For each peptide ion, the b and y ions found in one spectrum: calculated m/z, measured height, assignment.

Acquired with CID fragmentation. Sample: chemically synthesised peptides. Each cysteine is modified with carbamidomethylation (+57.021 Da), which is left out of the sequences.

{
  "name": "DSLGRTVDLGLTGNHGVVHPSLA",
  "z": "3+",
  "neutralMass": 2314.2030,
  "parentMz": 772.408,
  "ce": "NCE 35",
  "mass_to_charge": [387.224, 458.754, 524.283, 529.273, 544.286, 594.810, 614.830, 623.351, 630.321, 643.341, 651.352, 679.862, 700.362, 722.420, 729.389, 736.404, 779.441, 797.403, 843.452, 844.416, 846.937, 893.976, 896.471, 916.500, 957.500, 965.000, 1000.537, 1014.521, 1030.543, 1057.043, 1087.564, 1127.605, 1188.612, 1228.653, 1399.718],
  "ab": [18, 2, 3, 1, 2, 4, 1, 3, 1, 10, 2, 3, 25, 5, 4, 69, 2, 6, 1, 20, 13, 3, 35, 3, 13, 100, 2, 4, 2, 2, 3, 5, 2, 2, 2],
  "label": ["y4", "y9^2", "y5", "b5", "y11^2", "y12^2", "b12^2", "y6", "b6", "b13^2", "y13^2", "y14^2", "b14^2", "y7", "b7", "y15^2", "y8", "b16^2", "y17^2", "b8", "b17^2", "y18^2", "b18^2", "y9", "b9", "b19^2", "y20^2", "b10", "y10", "b21^2", "y11", "b11", "y12", "b12", "b14"]
}

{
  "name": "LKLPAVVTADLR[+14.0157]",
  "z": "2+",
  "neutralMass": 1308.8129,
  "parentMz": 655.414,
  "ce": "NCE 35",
  "mass_to_charge": [242.186, 302.219, 355.270, 478.282, 488.283, 523.360, 534.824, 561.350, 589.330, 598.872, 622.429, 688.399, 721.497, 787.467, 822.545, 858.504, 893.582, 955.557, 1008.609, 1068.641, 1121.693],
  "ab": [11, 23, 22, 5, 2, 2, 20, 1, 7, 5, 8, 10, 4, 4, 2, 2, 1, 100, 35, 23, 1],
  "label": ["b2", "y2", "b3", "y9^2", "y4", "b5", "y10^2", "b11^2", "y5", "y11^2", "b6", "y6", "b7", "y7", "b8", "y8", "b9", "y9", "b10", "y10", "b11"]
}

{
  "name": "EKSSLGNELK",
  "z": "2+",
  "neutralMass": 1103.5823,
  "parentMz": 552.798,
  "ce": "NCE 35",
  "mass_to_charge": [258.145, 260.197, 488.277, 560.304, 673.388, 760.420, 847.452, 958.484],
  "ab": [8, 17, 33, 42, 17, 25, 100, 25],
  "label": ["b2", "y2", "y9^2", "y5", "y6", "y7", "y8", "b9"]
}

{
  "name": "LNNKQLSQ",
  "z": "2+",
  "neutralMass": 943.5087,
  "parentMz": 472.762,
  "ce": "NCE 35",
  "mass_to_charge": [147.076, 228.134, 234.108, 342.177, 347.193, 359.198, 399.727, 416.220, 598.331, 603.346, 711.415, 717.389, 798.447, 831.432],
  "ab": [34, 32, 61, 11, 13, 6, 15, 21, 17, 18, 84, 69, 100, 9],
  "label": ["y1", "b2", "y2", "b3", "y3", "y6^2", "b7^2", "y7^2", "b5", "y5", "b6", "y6", "b7", "y7"]
}

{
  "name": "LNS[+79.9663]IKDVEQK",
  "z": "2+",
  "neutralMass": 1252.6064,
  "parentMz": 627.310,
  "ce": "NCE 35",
  "mass_to_charge": [228.134, 275.171, 395.133, 404.214, 430.248, 490.228, 503.282, 508.217, 513.747, 554.258, 570.768, 618.309, 636.312, 746.404, 751.339, 850.407, 859.488, 979.450, 1026.487, 1107.508],
  "ab": [11, 17, 11, 10, 3, 3, 38, 1, 31, 13, 18, 100, 3, 32, 13, 10, 32, 31, 7, 10],
  "label": ["b2", "y2", "b3", "y3", "y7^2", "b8^2", "y4", "b4", "y8^2", "b9^2", "y9^2", "y5", "b5", "y6", "b6", "b7", "y7", "b8", "y8", "b9"]
}

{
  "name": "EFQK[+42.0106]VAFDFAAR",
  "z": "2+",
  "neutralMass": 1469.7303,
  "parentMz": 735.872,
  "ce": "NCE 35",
  "mass_to_charge": [246.156, 317.193, 405.177, 446.732, 464.262, 533.788, 575.282, 579.289, 597.817, 613.298, 671.351, 674.351, 726.357, 745.388, 797.394, 892.456, 896.462, 1007.483, 1066.568, 1154.552, 1194.627, 1225.589, 1296.626],
  "ab": [7, 7, 2, 1, 11, 1, 9, 26, 16, 2, 1, 25, 47, 5, 100, 10, 32, 5, 11, 5, 1, 7, 4],
  "label": ["y2", "y3", "b3", "b7^2", "y4", "y9^2", "b4", "y5", "y10^2", "b10^2", "y11^2", "b5", "y6", "b6", "y7", "b7", "y8", "b8", "y9", "b9", "y10", "b10", "b11"]
}

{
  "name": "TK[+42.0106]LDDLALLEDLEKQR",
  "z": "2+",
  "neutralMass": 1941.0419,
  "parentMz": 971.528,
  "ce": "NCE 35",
  "mass_to_charge": [272.160, 303.178, 385.245, 431.272, 456.755, 500.271, 515.780, 560.315, 572.322, 577.819, 607.841, 615.298, 635.332, 664.383, 673.399, 691.874, 721.896, 728.383, 779.410, 788.426, 799.420, 820.443, 835.952, 884.472, 912.504, 917.469, 921.004, 1025.588, 1030.553, 1143.637, 1154.630, 1214.674, 1269.657, 1327.758, 1382.741, 1442.785, 1511.784, 1557.812, 1670.896, 1767.938],
  "ab": [3, 2, 10, 29, 1, 15, 3, 15, 2, 3, 2, 20, 3, 9, 60, 6, 22, 8, 10, 70, 29, 4, 50, 5, 24, 83, 8, 13, 100, 83, 8, 79, 8, 53, 5, 38, 9, 23, 26, 5],
  "label": ["b2", "y2", "b3", "y3", "b8^2", "b4", "y8^2", "y4", "y9^2", "b10^2", "y10^2", "b5", "b11^2", "y11^2", "y5", "b12^2", "y12^2", "b6", "y13^2", "y6", "b7", "b14^2", "y14^2", "b15^2", "b8", "y7", "y15^2", "b9", "y8", "y9", "b10", "y10", "b11", "y11", "b12", "y12", "b13", "y13", "y14", "b15"]
}

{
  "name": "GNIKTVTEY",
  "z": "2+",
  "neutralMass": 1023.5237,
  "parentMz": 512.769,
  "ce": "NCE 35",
  "mass_to_charge": [172.072, 182.081, 285.156, 311.124, 357.711, 412.171, 413.251, 422.232, 484.258, 612.288, 613.367, 714.414, 740.383, 843.457, 853.467],
  "ab": [4, 48, 8, 7, 2, 28, 20, 35, 2, 11, 21, 19, 20, 100, 5],
  "label": ["b2", "y1", "b3", "y2", "b7^2", "y3", "b4", "b8^2", "y8^2", "y5", "b6", "b7", "y6", "b8", "y7"]
}

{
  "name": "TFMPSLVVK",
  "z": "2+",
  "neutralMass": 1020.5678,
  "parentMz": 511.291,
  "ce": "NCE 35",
  "mass_to_charge": [246.181, 249.123, 380.164, 387.233, 460.767, 545.366, 642.419, 773.459, 776.401, 875.470],
  "ab": [1, 49, 22, 14, 1, 1, 73, 100, 1, 2],
  "label": ["y2", "b2", "b3", "y7^2", "y8^2", "y5", "y6", "y7", "b7", "b8"]
}

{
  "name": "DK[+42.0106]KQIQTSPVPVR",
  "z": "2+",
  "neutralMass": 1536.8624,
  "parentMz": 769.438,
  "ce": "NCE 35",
  "mass_to_charge": [286.140, 371.240, 392.222, 414.235, 470.309, 542.293, 562.825, 567.361, 626.872, 654.393, 655.377, 711.925, 755.441, 783.436, 883.500, 884.484, 971.516, 996.584, 1124.642, 1167.637, 1252.737, 1363.758],
  "ab": [9, 24, 1, 5, 1, 14, 3, 23, 37, 18, 15, 100, 18, 3, 32, 22, 5, 28, 31, 16, 6, 6],
  "label": ["b2", "y3", "b6^2", "b3", "y4", "b4", "y10^2", "y5", "y11^2", "y6", "b5", "y12^2", "y7", "b6", "y8", "b7", "b8", "y9", "y10", "b10", "y11", "b12"]
}

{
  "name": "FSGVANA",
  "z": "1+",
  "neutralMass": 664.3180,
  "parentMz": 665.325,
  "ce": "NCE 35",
  "mass_to_charge": [204.098, 235.108, 275.135, 292.129, 374.203, 391.198, 431.225, 462.235, 518.257, 576.278],
  "ab": [2, 5, 9, 8, 3, 32, 13, 100, 3, 72],
  "label": ["y2", "b2", "y3", "b3", "y4", "b4", "y5", "b5", "y6", "b6"]
}

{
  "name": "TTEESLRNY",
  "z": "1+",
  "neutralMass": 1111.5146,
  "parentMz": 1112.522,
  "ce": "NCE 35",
  "mass_to_charge": [332.145, 452.225, 461.188, 548.220, 565.309, 652.341, 661.304, 781.384, 817.405, 910.427, 931.448, 1011.474],
  "ab": [2, 6, 4, 5, 9, 89, 5, 100, 65, 10, 44, 6],
  "label": ["b3", "y3", "b4", "b5", "y4", "y5", "b6", "y6", "b7", "y7", "b8", "y8"]
}

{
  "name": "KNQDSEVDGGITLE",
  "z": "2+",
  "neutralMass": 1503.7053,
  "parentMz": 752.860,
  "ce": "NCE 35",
  "mass_to_charge": [243.145, 261.145, 362.192, 371.204, 475.276, 486.231, 487.215, 515.725, 532.298, 572.267, 573.263, 589.319, 622.791, 679.333, 702.305, 704.346, 801.374, 803.415, 916.401, 932.457, 973.422, 1019.489, 1030.444, 1134.516, 1143.528, 1244.575, 1262.575, 1357.659, 1376.618],
  "ab": [3, 14, 16, 4, 8, 11, 5, 3, 3, 9, 9, 14, 33, 100, 16, 27, 48, 13, 30, 5, 9, 8, 11, 3, 89, 34, 4, 3, 5],
  "label": ["b2", "y2", "y3", "b3", "y4", "b4", "b9^2", "b10^2", "y5", "b11^2", "b5", "y6", "b12^2", "b13^2", "b6", "y7", "b7", "y8", "b8", "y9", "b9", "y10", "b10", "y11", "b11", "b12", "y12", "b13", "y13"]
}